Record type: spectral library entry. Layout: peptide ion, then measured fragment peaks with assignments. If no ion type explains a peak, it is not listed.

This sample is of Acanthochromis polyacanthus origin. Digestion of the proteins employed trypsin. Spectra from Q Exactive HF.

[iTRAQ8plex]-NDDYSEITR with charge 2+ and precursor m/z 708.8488
102.06 12 immonium E
112.09 13 immonium R-NH3
136.08 20 immonium Y
158.09 16 y1-NH3
175.12 100 y1
259.14 20 y2-NH3
276.17 14 y2
305.21 14 whole tag
389.25 26 y3
419.25 38 b1
534.28 34 b2
605.33 5 y5
649.31 35 b3
768.39 58 y6
812.37 8 b4
883.41 33 y7
899.40 5 b5
998.44 15 y8
1010.44 5 b6-H2O
1028.45 24 b6
Assignment confidence: 99%

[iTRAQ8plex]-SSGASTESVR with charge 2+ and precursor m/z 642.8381
112.09 12 immonium R-NH3
158.09 14 y1-NH3
175.12 100 y1
344.19 9 y3-NH3
361.22 45 y3
392.24 28 b1
607.33 12 b4
678.34 11 y6
806.40 25 y8
893.43 45 y9
924.46 14 b7
993.47 13 b8-H2O
1011.48 10 b8
Assignment confidence: 99%

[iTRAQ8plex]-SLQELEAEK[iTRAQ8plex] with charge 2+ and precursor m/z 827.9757
102.06 7 immonium E
305.21 44 whole tag
371.19 6 int. LQE
392.24 76 b1
451.32 100 y1
477.33 16 a2
487.32 21 b2-H2O
505.33 44 b2
580.36 26 y2
605.39 13 a3
633.39 53 b3
651.40 48 y3
734.44 12 a4
762.43 78 b4
780.44 24 y4
847.51 7 a5
875.52 41 b5
893.52 20 y5
976.55 7 a6
1004.55 53 b6
1022.57 16 y6
1075.59 24 b7
1133.60 10 y7-NH3
1150.62 15 y7
1204.64 33 b8
1263.70 14 y8
Assignment confidence: 99%